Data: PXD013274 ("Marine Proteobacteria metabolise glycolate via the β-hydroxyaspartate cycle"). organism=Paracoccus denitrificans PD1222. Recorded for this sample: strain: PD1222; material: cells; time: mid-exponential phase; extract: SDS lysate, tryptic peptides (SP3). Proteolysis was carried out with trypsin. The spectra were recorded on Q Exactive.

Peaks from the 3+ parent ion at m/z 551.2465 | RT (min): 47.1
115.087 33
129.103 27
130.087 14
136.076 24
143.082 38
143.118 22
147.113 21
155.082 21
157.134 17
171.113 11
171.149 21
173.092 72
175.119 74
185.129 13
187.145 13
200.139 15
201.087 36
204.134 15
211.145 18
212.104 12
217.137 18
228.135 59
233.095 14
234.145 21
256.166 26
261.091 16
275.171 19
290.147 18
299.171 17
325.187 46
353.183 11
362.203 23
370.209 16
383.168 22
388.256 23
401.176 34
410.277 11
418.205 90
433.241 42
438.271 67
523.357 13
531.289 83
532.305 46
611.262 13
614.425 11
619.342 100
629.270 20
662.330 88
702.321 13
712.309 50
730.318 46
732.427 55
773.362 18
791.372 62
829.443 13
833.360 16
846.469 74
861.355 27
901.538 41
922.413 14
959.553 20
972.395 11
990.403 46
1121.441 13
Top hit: EDRPMTMEMIQDR
Certainty: 99%
Modified residues: none; Molecular formula: C65H110N20O24S3; Monoisotopic mass: 1650.7164 Da; Matched intensity: 38%; Cleavages seen: 9 of 12; Protein's organism: Paracoccus denitrificans
Peak labels: 175.119 = y1 | 290.147 = y2 | 418.205 = y3 | 531.289 = y4 | 662.330 = y5 | 791.372 = y6 | 922.413 = y7 | 401.176 = b3 | 629.270 = b5 | 730.318 = b6 | 861.355 = b7 | 990.403 = b8 | 1121.441 = b9 | 773.362 = y6-H2O | 383.168 = b3-H2O | 611.262 = b5-H2O | 712.309 = b6-H2O | 972.395 = b8-H2O | 702.321 = a6 | 833.360 = a7
Another precursor seems to contribute: AALNLSVAGASK (2+, m/z 551.32): 143.082 = b2 | 147.113 = y1 | 234.145 = y2 | 256.166 = b3 | 362.203 = y4 | 370.209 = b4 | 433.241 = y5 | 619.342 = y7 | 732.427 = y8 | 846.469 = y9 | 959.553 = y10